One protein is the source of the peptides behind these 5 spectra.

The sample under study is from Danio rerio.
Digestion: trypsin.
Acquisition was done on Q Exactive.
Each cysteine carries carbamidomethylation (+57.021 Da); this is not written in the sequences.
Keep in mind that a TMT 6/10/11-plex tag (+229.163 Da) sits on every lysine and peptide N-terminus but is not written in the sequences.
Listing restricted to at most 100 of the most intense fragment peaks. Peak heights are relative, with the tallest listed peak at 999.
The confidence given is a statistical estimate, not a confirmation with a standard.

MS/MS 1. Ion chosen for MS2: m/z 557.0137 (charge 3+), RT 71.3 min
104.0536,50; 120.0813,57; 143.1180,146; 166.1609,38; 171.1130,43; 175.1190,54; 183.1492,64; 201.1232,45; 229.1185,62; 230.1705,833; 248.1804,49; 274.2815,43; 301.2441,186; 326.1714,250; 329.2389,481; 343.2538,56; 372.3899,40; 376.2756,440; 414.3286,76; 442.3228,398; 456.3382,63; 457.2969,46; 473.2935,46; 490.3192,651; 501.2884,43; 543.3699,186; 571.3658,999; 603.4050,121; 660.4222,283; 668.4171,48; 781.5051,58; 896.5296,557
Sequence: VIEPLDIGINK
ID confidence: confident, 99%
Peaks accounted for: 376.2756 y1 +K, 490.3192 y2 +N, 603.4050 y3 +I, 660.4222 y4 +G, 329.2389 b1 +V, 442.3228 b2 +I, 571.3658 b3 +E, 668.4171 b4 +P, 781.5051 b5 +L, 896.5296 b6 +D, 473.2935 y2-NH3, 301.2441 a1, 414.3286 a2, 543.3699 a3, 143.1180 IG-CO internal, 171.1130 IG internal, 201.1232 LD-CO internal, 229.1185 LD internal, 326.1714 PLD internal, 230.1705 whole tag

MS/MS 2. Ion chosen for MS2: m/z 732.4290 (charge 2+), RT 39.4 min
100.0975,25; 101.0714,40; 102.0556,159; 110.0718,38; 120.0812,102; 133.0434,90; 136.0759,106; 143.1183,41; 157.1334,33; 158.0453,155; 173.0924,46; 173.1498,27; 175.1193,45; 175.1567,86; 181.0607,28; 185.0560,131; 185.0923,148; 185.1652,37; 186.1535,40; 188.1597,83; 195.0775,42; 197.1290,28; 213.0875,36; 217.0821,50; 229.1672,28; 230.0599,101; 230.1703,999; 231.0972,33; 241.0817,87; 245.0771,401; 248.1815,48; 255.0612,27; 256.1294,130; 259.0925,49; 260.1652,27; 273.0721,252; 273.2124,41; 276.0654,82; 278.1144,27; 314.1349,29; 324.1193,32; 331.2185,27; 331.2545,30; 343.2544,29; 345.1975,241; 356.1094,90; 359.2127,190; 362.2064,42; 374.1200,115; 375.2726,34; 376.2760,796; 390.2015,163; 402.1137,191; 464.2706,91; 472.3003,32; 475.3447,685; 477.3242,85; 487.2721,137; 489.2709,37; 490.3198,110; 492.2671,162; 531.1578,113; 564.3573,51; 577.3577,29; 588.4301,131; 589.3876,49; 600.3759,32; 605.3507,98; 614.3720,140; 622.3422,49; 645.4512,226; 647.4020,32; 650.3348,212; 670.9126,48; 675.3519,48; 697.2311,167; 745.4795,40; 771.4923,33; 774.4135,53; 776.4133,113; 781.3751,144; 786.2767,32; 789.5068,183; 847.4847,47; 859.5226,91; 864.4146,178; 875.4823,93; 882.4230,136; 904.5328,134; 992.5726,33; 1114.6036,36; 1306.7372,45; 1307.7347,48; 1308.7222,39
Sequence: DFINGVVNK
ID confidence: confident, 99%
Peaks accounted for: 376.2760 y1 +K, 490.3198 y2 +N, 589.3876 y3 +V, 745.4795 y5 +GV, 859.5226 y6 +N, 345.1975 b1 +D, 492.2671 b2 +F, 605.3507 b3 +I, 776.4133 b5 +NG, 875.4823 b6 +V, 464.2706 a2, 577.3577 a3, 847.4847 a6, 120.0812 immonium F, 230.1703 whole tag

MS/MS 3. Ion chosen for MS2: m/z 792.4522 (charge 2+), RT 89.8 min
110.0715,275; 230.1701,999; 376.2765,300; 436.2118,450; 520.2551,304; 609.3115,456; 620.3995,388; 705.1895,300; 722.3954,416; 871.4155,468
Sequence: YTDLLEPFK
ID confidence: confident, 99%
Peaks accounted for: 376.2765 y1 +K, 620.3995 y3 +PF, 609.3115 b3 +YTD, 722.3954 b4 +L, 230.1701 whole tag

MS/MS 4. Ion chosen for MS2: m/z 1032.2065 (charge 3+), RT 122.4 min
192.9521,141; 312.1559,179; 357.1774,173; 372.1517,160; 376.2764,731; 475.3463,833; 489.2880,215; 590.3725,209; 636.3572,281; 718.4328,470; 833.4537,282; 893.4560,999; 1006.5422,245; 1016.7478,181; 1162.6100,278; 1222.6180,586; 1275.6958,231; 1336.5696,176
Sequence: ASTFQELSELNEQILDTLDQDVK
ID confidence: confident, 99%
Peaks accounted for: 376.2764 y1 +K, 475.3463 y2 +V, 590.3725 y3 +D, 718.4328 y4 +Q, 833.4537 y5 +D, 1162.6100 y8 +DTL, 1275.6958 y9 +L, 489.2880 b3 +AST, 636.3572 b4 +F, 893.4560 b6 +QE, 1006.5422 b7 +L, 1222.6180 b9 +SE, 357.1774 ELN internal, 372.1517 NEQ internal

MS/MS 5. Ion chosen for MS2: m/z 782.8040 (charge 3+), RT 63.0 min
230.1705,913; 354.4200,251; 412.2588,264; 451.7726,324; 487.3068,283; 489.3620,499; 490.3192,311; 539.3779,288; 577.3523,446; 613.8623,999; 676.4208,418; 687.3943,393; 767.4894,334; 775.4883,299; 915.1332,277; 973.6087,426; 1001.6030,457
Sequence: KEEGVPQFVVVVSGGK
ID confidence: confident, 99%
Peaks accounted for: 490.3192 y3 +GGK, 577.3523 y4 +S, 676.4208 y5 +V, 775.4883 y6 +V, 451.7726 b4²⁺, 1001.6030 b5 +V, 613.8623 b7²⁺ +PQ, 687.3943 b8²⁺ +F, 973.6087 a5, 230.1705 whole tag

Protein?
Uncharacterized protein col6a3 isoform X1 (col6a3, A0AC58GGD6).